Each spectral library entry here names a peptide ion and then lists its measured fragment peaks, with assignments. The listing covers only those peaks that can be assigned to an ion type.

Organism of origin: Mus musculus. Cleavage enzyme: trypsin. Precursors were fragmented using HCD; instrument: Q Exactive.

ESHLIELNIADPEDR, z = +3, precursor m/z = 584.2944
175.120 20 y1
200.139 2 internal-LN-CO
213.088 1 internal-DP
223.155 2 internal-HL-CO
228.134 4 internal-LN
251.151 2 internal-HL
258.624 9 y4(2+)
290.147 14 y2
336.129 8 b3-H2O
338.184 3 internal-SHL
354.142 8 b3
449.214 8 b4-H2O
467.227 12 b4
468.745 2 b8(2+)
499.215 2 y4-NH3
516.242 100 y4
562.299 5 b5-H2O
580.314 13 b5
631.268 22 y5
691.343 6 b6-H2O
702.307 34 y6
709.354 16 b6
804.424 2 b7-H2O
815.386 2 y7
822.441 14 b7
918.475 5 b8-H2O
936.481 28 b8
1032.535 2 b9-NH3
Conf.: almost certain, 99%

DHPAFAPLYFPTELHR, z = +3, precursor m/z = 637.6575
136.076 44 immonium Y
175.119 23 y1
225.099 14 a2
253.094 25 b2
282.181 8 internal-APL
312.180 14 y2
316.166 11 internal-PAF
368.674 10 b7(2+)
376.706 22 y6(2+)
387.203 8 internal-PAFA
425.262 8 y3
450.241 8 y7(2+)
554.307 10 y4
597.343 16 internal-PAFAPL
639.289 45 b6
655.351 22 y5
752.405 100 y6
849.426 38 b8
899.472 24 y7
1012.485 17 b9
1062.544 14 y8
1272.676 12 y10
Conf.: almost certain, 99%

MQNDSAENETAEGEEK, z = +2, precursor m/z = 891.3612
243.082 18 b2-NH3
260.106 100 b2
374.149 26 b3
462.220 44 y4
591.263 27 y5
763.355 45 y7
1135.483 87 y10
1206.501 79 y11
1293.543 42 y12
1522.618 94 y14
Conf.: almost certain, 99%

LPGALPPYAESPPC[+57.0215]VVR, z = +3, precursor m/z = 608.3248
136.076 9 immonium Y
155.081 7 internal-PG
157.097 7 internal-SP-CO
175.119 12 y1
185.092 5 internal-SP
195.113 6 internal-PP
201.087 7 internal-AE
226.119 13 internal-PGA
311.208 11 a4
315.673 19 y5(2+)
339.202 20 b4
358.176 13 internal-PPY
364.199 64 y6(2+)
373.255 4 y3
424.291 10 a5
429.215 13 internal-PPYA
436.256 6 internal-PGALP
452.287 32 b5
471.259 6 internal-LPPY
521.344 5 a6
533.287 14 y4
549.339 27 b6
558.255 20 internal-PPYAE
630.339 78 y5
645.287 11 internal-PPYAES
677.339 9 y12-H2O(2+)
686.342 6 y12(2+)
710.369 8 y6-NH3
727.391 100 y6
809.455 38 b8
814.424 50 y7
852.493 5 a9
880.492 25 b9
925.455 6 y8-H2O
943.465 24 y8
996.495 5 y9-H2O
1009.538 12 b10
1014.504 21 y9
Conf.: almost certain, 98%

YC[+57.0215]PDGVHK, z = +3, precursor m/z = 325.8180
70.066 65 immonium P
72.082 26 immonium V
74.061 2 y1(2+)
84.082 29 immonium K-NH3
88.040 2 immonium D
101.108 2 immonium K
110.072 38 immonium H
129.103 20 y1-H2O
130.087 12 y1-NH3
133.043 9 immonium C(cam)
136.076 100 immonium Y
147.113 12 y1
157.098 4 internal-GV
185.093 4 internal-PD-CO
213.088 2 internal-PD
266.161 8 y2-H2O
270.109 2 internal-PDG
284.172 10 y2
296.106 2 a2
317.671 8 y6-H2O(2+)
324.102 2 b2
409.184 13 internal-DGVH
440.261 5 y4
537.282 4 y5-H2O
555.290 10 y5
Conf.: highly likely, 95%